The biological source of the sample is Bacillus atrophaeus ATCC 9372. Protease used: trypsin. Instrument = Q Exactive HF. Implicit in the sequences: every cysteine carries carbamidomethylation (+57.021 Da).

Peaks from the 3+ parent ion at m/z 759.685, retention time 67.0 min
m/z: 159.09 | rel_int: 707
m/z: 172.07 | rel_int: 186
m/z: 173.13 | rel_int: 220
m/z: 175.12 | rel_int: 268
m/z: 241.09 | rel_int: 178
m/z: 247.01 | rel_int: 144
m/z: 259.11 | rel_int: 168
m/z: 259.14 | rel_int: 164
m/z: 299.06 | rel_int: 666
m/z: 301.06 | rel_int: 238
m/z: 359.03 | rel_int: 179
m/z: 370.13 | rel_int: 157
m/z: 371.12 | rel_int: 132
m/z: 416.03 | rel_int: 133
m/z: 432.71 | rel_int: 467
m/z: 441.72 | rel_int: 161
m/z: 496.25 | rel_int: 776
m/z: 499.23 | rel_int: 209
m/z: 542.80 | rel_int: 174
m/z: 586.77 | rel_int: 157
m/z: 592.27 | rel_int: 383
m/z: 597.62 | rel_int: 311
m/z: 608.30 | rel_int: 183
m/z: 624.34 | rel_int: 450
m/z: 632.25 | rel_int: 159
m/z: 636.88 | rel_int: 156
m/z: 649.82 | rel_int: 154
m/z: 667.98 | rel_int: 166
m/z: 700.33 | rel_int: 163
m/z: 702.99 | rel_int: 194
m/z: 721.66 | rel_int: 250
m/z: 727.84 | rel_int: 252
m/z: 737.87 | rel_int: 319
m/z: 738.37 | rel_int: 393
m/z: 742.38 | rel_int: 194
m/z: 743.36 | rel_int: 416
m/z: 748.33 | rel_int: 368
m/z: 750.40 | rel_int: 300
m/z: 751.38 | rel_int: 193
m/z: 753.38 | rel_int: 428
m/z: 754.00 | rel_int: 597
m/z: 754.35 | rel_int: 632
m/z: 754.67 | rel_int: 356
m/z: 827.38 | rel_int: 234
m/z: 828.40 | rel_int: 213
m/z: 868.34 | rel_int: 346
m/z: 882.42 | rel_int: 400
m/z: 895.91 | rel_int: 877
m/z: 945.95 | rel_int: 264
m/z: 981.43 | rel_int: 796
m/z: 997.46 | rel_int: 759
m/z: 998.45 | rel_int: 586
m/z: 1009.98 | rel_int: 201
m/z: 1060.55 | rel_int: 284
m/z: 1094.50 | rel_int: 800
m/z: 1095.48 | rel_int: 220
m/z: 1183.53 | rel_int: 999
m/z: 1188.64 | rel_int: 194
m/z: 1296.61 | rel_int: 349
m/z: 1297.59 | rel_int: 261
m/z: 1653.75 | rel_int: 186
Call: NGSEVHDEIIWDEEKGYTR
Assignment confidence: 0.99
Modifications: none; Molecular formula: C98H145N27O36; Backbone bonds with an ion: 13 of 18; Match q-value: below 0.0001; Source protein: Chorismate synthase (aroC, A0ABM5LY20)
Annotation:
m/z: 159.09 | rel_int: 707 | label: immonium W
m/z: 172.07 | rel_int: 186 | label: b2
m/z: 173.13 | rel_int: 220 | label: unassigned
m/z: 175.12 | rel_int: 268 | label: y1
m/z: 241.09 | rel_int: 178 | label: b3-H2O
m/z: 247.01 | rel_int: 144 | label: unassigned
m/z: 259.11 | rel_int: 168 | label: b3
m/z: 259.14 | rel_int: 164 | label: y2-NH3
m/z: 299.06 | rel_int: 666 | label: unassigned
m/z: 301.06 | rel_int: 238 | label: unassigned
m/z: 359.03 | rel_int: 179 | label: unassigned
m/z: 370.13 | rel_int: 157 | label: b4-H2O
m/z: 371.12 | rel_int: 132 | label: b4-NH3
m/z: 416.03 | rel_int: 133 | label: unassigned
m/z: 432.71 | rel_int: 467 | label: y7-H2O++
m/z: 441.72 | rel_int: 161 | label: y7++
m/z: 496.25 | rel_int: 776 | label: y4
m/z: 499.23 | rel_int: 209 | label: y8++
m/z: 542.80 | rel_int: 174 | label: unassigned
m/z: 586.77 | rel_int: 157 | label: unassigned
m/z: 592.27 | rel_int: 383 | label: y9++
m/z: 597.62 | rel_int: 311 | label: unassigned
m/z: 608.30 | rel_int: 183 | label: unassigned
m/z: 624.34 | rel_int: 450 | label: y5
m/z: 632.25 | rel_int: 159 | label: unassigned
m/z: 636.88 | rel_int: 156 | label: unassigned
m/z: 649.82 | rel_int: 154 | label: unassigned
m/z: 667.98 | rel_int: 166 | label: unassigned
m/z: 700.33 | rel_int: 163 | label: unassigned
m/z: 702.99 | rel_int: 194 | label: unassigned
m/z: 721.66 | rel_int: 250 | label: unassigned
m/z: 727.84 | rel_int: 252 | label: unassigned
m/z: 737.87 | rel_int: 319 | label: unassigned
m/z: 738.37 | rel_int: 393 | label: unassigned
m/z: 742.38 | rel_int: 194 | label: unassigned
m/z: 743.36 | rel_int: 416 | label: unassigned
m/z: 748.33 | rel_int: 368 | label: unassigned
m/z: 750.40 | rel_int: 300 | label: unassigned
m/z: 751.38 | rel_int: 193 | label: unassigned
m/z: 753.38 | rel_int: 428 | label: y6
m/z: 754.00 | rel_int: 597 | label: p-NH3+++
m/z: 754.35 | rel_int: 632 | label: unassigned
m/z: 754.67 | rel_int: 356 | label: unassigned
m/z: 827.38 | rel_int: 234 | label: y13++
m/z: 828.40 | rel_int: 213 | label: unassigned
m/z: 868.34 | rel_int: 346 | label: b8
m/z: 882.42 | rel_int: 400 | label: y7
m/z: 895.91 | rel_int: 877 | label: y14++
m/z: 945.95 | rel_int: 264 | label: unassigned
m/z: 981.43 | rel_int: 796 | label: b9
m/z: 997.46 | rel_int: 759 | label: y8
m/z: 998.45 | rel_int: 586 | label: unassigned
m/z: 1009.98 | rel_int: 201 | label: y16++
m/z: 1060.55 | rel_int: 284 | label: unassigned
m/z: 1094.50 | rel_int: 800 | label: b10
m/z: 1095.48 | rel_int: 220 | label: unassigned
m/z: 1183.53 | rel_int: 999 | label: y9
m/z: 1188.64 | rel_int: 194 | label: unassigned
m/z: 1296.61 | rel_int: 349 | label: y10
m/z: 1297.59 | rel_int: 261 | label: unassigned
m/z: 1653.75 | rel_int: 186 | label: y13